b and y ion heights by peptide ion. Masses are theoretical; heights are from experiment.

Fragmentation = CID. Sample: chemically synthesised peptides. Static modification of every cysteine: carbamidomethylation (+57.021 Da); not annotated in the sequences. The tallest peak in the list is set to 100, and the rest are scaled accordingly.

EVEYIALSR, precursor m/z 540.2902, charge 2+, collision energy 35
175.119|3%[y1] 229.118|4%[b2] 262.151|55%[y2] 358.161|3%[b3] 361.713|1%[y6^2+] 375.235|36%[y3] 426.235|3%[y7^2+] 446.272|100%[y4] 521.224|5%[b4] 559.356|40%[y5]
634.308|9%[b5] 705.345|5%[b6] 722.420|19%[y6] 818.429|7%[b7] 851.462|21%[y7] 905.461|2%[b8]

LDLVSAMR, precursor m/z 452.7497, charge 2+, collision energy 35
175.119|3%[y1] 229.118|26%[b2] 282.152|1%[y5^2+] 306.159|5%[y2] 338.694|11%[y6^2+] 342.202|27%[b3] 377.197|13%[y3] 396.208|4%[y7^2+] 441.271|37%[b4] 464.229|100%[y4]
528.303|5%[b5] 563.297|45%[y5] 599.340|2%[b6] 676.381|54%[y6] 730.380|3%[b7] 791.408|6%[y7]

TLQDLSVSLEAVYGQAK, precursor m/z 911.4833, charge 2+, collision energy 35
343.198|1%[b3] 346.208|1%[y3] 403.230|13%[y4] 458.225|4%[b4] 533.282|1%[y10^2+] 566.293|36%[y5] 571.309|11%[b5] 582.817|1%[y11^2+] 626.333|18%[y12^2+] 658.341|12%[b6]
665.362|16%[y6] 682.875|2%[y13^2+] 736.399|30%[y7] 740.388|4%[y14^2+] 757.409|11%[b7] 804.417|34%[y15^2+] 844.441|21%[b8] 860.959|1%[y16^2+] 865.441|46%[y8] 957.525|10%[b9]
978.525|69%[y9] 1065.557|100%[y10] 1086.568|10%[b10] 1157.605|6%[b11] 1164.626|45%[y11] 1251.658|72%[y12] 1256.673|17%[b12] 1364.742|9%[y13] 1419.737|11%[b13] 1476.758|3%[b14]
1479.769|15%[y14] 1604.817|6%[b15] 1607.828|1%[y15] 1675.854|4%[b16]

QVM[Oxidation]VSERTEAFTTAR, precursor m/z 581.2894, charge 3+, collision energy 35
174.106|1%[y3^2+] 175.119|2%[y1] 224.629|1%[y4^2+] 228.134|3%[b2] 246.156|2%[y2] 298.164|3%[y5^2+] 333.682|2%[y6^2+] 347.204|8%[y3] 375.170|2%[b3] 398.203|1%[y7^2+]
423.711|2%[b7^2+] 448.251|26%[y4] 474.234|5%[b8^2+] 474.238|5%[b4] 526.778|26%[y9^2+] 538.756|14%[b9^2+] 561.270|9%[b5] 591.299|15%[y10^2+] 595.320|26%[y5] 634.815|79%[y11^2+]
647.808|2%[b11^2+] 666.357|38%[y6] 684.349|57%[y12^2+] 690.313|4%[b6] 698.332|1%[b12^2+] 748.856|2%[b13^2+] 757.867|100%[y13^2+] 784.375|2%[b14^2+] 795.400|6%[y7] 807.401|4%[y14^2+]
846.414|1%[b7] 896.447|5%[y8] 947.461|1%[b8] 1052.548|1%[y9] 1147.541|1%[b10] 1268.623|1%[y11]

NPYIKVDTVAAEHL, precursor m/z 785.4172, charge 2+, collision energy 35
269.161|10%[y2] 375.166|29%[b3] 398.203|5%[y3] 415.724|1%[b7^2+] 428.214|5%[y8^2+] 466.248|5%[b8^2+] 469.241|14%[y4] 488.250|19%[b4] 515.782|2%[b9^2+] 540.278|19%[y5]
551.301|1%[b10^2+] 598.338|10%[y11^2+] 616.345|7%[b5] 639.346|14%[y6] 651.340|5%[b12^2+] 679.869|55%[y12^2+] 715.414|15%[b6] 719.870|100%[b13^2+] 728.396|45%[y13^2+] 740.394|24%[y7]
830.441|9%[b7] 855.421|27%[y8] 931.488|3%[b8] 954.489|42%[y9] 1030.557|10%[b9] 1082.584|56%[y10] 1101.594|6%[b10] 1172.631|8%[b11] 1195.668|29%[y11] 1301.674|32%[b12]
1358.731|6%[y12] 1438.733|1%[b13]

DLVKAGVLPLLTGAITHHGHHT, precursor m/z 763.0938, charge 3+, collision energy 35
226.106|1%[y4^2+] 229.118|5%[b2] 257.124|4%[y2] 264.163|1%[b5^2+] 328.187|7%[b3] 342.208|1%[b7^2+] 363.165|1%[y6^2+] 394.183|2%[y3] 413.689|2%[y7^2+] 447.276|4%[b9^2+]
451.205|4%[y4] 456.282|5%[b4] 470.231|3%[y8^2+] 503.818|1%[b10^2+] 505.749|1%[y9^2+] 527.319|14%[b5] 534.260|6%[y10^2+] 560.360|2%[b11^2+] 584.340|8%[b6] 584.784|8%[y11^2+]
588.264|10%[y5] 610.884|1%[b12^2+] 639.395|3%[b13^2+] 674.914|4%[b14^2+] 683.409|7%[b7] 697.868|2%[y13^2+] 725.323|25%[y6] 731.456|7%[b15^2+] 746.394|29%[y14^2+] 781.979|1%[b16^2+]
796.493|11%[b8] 802.936|11%[y15^2+] 826.370|14%[y7] 850.509|9%[b17^2+] 852.471|13%[y16^2+] 880.981|44%[y17^2+] 893.545|2%[b9] 916.500|100%[y18^2+] 919.038|11%[b18^2+] 939.454|8%[y8]
947.549|7%[b19^2+] 980.547|23%[y19^2+] 1006.630|11%[b10] 1010.492|4%[y9] 1016.079|34%[b20^2+] 1030.082|4%[y20^2+] 1067.513|11%[y10] 1084.608|2%[b21^2+] 1086.624|1%[y21^2+] 1119.714|3%[b11]
1168.561|9%[y11] 1220.761|2%[b12] 1277.783|1%[b13] 1281.645|2%[y12] 1348.820|2%[b14] 1394.729|1%[y13] 1461.904|1%[b15] 1491.781|3%[y14] 1562.952|1%[b16] 1604.866|1%[y15]
1703.934|1%[y16]

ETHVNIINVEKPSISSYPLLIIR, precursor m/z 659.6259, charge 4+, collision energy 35
201.147|1%[y3^2+] 231.098|1%[b2] 234.116|1%[b4^2+] 257.689|1%[y4^2+] 288.203|4%[y2] 314.231|1%[y5^2+] 362.758|52%[y6^2+] 368.156|1%[b3] 401.287|14%[y3] 404.222|6%[b7^2+]
426.566|1%[b11^3+] 444.289|7%[y7^2+] 461.243|2%[b8^2+] 467.225|1%[b4] 496.305|1%[y13^3+] 510.777|6%[b9^2+] 514.371|20%[y4] 525.623|3%[b14^3+] 531.321|3%[y9^2+] 539.319|2%[y14^3+]
554.633|1%[b15^3+] 572.342|13%[y15^3+] 575.299|3%[b10^2+] 581.268|1%[b5] 583.644|2%[b16^3+] 587.863|2%[y10^2+] 610.356|3%[y16^3+] 627.455|17%[y5] 631.379|2%[y11^2+] 637.999|5%[b17^3+]
639.346|1%[b11^2+] 648.051|4%[y17^3+] 679.906|1%[y12^2+] 694.352|7%[b6] 708.044|7%[b19^3+] 724.508|100%[y6] 731.388|2%[b13^2+] 743.953|2%[y13^2+] 756.782|1%[y20^3+] 787.930|35%[b14^2+]
802.469|6%[y21^3+] 807.436|5%[b7] 808.475|9%[y14^2+] 831.446|9%[b15^2+] 858.009|10%[y15^2+] 874.963|41%[b16^2+] 887.571|4%[y7] 915.030|17%[y16^2+] 921.479|2%[b8] 956.494|58%[b17^2+]
971.572|1%[y17^2+] 974.603|2%[y8] 1005.021|1%[b18^2+] 1020.547|2%[b9] 1028.114|1%[y18^2+] 1061.563|5%[b19^2+] 1061.635|5%[y9] 1118.105|2%[b20^2+] 1134.670|1%[y20^2+] 1149.590|2%[b10]
1174.647|1%[b21^2+] 1174.719|1%[y10] 1203.199|1%[y21^2+] 1261.751|1%[y11] 1277.685|1%[b11] 1358.804|1%[y12] 1486.899|1%[y13] 1574.854|1%[b14]

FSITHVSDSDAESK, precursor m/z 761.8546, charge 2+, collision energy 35
234.145|8%[y2] 235.108|1%[b2] 348.192|1%[b3] 363.187|2%[y3] 376.159|1%[y7^2+] 419.675|1%[y8^2+] 434.225|19%[y4] 444.217|1%[b8^2+] 449.239|4%[b4] 469.209|1%[y9^2+]
487.733|1%[b9^2+] 537.739|27%[y10^2+] 545.246|1%[b10^2+] 549.251|4%[y5] 580.765|1%[b11^2+] 586.298|15%[b5] 588.262|36%[y11^2+] 636.284|37%[y6] 644.804|20%[y12^2+] 645.286|20%[b12^2+]
685.367|43%[b6] 688.320|13%[y13^2+] 688.802|13%[b13^2+] 751.310|8%[y7] 772.399|3%[b7] 838.342|100%[y8] 887.426|24%[b8] 937.411|60%[y9] 974.458|2%[b9] 1074.470|42%[y10]
1089.485|20%[b10] 1160.522|6%[b11] 1175.517|19%[y11] 1288.602|2%[y12] 1289.564|29%[b12] 1375.634|1%[y13] 1376.596|5%[b13]

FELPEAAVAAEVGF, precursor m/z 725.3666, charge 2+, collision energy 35
223.108|2%[y2] 277.118|9%[b2] 322.176|8%[y3] 390.202|4%[b3] 451.219|9%[y4] 487.255|7%[b4] 522.256|19%[y5] 593.293|94%[y6] 616.298|5%[b5] 687.335|17%[b6]
692.361|79%[y7] 758.372|30%[b7] 763.398|3%[y8] 834.436|6%[y9] 857.440|100%[b8] 928.477|14%[b9] 999.515|15%[b10] 1060.531|8%[y11] 1128.557|12%[b11] 1173.615|1%[y12]
1227.626|6%[b12] 1284.647|8%[b13] 1302.658|1%[y13]

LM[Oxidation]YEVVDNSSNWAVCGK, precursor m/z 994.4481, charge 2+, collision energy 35
364.165|46%[y3] 424.190|5%[b3] 461.216|1%[y8^2+] 463.233|23%[y4] 534.270|28%[y5] 553.233|12%[b4] 619.267|1%[y11^2+] 652.301|25%[b5] 718.335|1%[y13^2+] 720.350|22%[y6]
751.370|30%[b6] 782.857|1%[y14^2+] 834.393|16%[y7] 864.388|13%[y15^2+] 866.396|19%[b7] 921.425|29%[y8] 937.906|4%[y16^2+] 980.439|10%[b8] 1008.457|28%[y9] 1067.471|9%[b9]
1122.500|38%[y10] 1154.503|3%[b10] 1237.527|100%[y11] 1268.546|9%[b11] 1336.595|70%[y12] 1435.663|25%[y13] 1454.626|16%[b12] 1525.663|13%[b13] 1564.706|7%[y14] 1624.731|25%[b14]
1727.769|13%[y15] 1784.762|7%[b15] 1841.783|1%[b16]

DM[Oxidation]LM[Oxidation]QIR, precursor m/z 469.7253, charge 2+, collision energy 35
175.119|29%[y1] 263.070|42%[b2] 282.152|1%[y4^2+] 288.203|18%[y2] 338.694|3%[y5^2+] 376.154|20%[b3] 412.212|14%[y6^2+] 416.262|38%[y3] 523.189|18%[b4] 563.297|55%[y4]
651.248|9%[b5] 676.381|100%[y5] 764.332|31%[b6] 823.416|1%[y6]